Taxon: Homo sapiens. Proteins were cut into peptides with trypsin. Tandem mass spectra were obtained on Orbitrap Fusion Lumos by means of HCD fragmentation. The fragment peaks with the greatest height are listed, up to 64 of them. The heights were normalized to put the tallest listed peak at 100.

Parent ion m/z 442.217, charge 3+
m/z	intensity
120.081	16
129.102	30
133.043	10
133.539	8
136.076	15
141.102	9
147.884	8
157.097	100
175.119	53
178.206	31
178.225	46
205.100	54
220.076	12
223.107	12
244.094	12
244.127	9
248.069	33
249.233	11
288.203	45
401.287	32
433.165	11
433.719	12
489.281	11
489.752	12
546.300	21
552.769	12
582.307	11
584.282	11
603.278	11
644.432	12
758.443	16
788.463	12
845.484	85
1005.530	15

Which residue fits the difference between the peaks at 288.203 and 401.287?
The peaks are 113.084 apart, matching leucine or isoleucine (L/I) with residue mass 113.084.

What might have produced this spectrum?
TMSC(+57.02)SDK(+114.04)ILR - 99%

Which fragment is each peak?
133.043 imm(C(cam)) | 175.119 y1+ | 205.100 a2+ | 288.203 y2+ | 401.287 y3+ | 845.484 y6+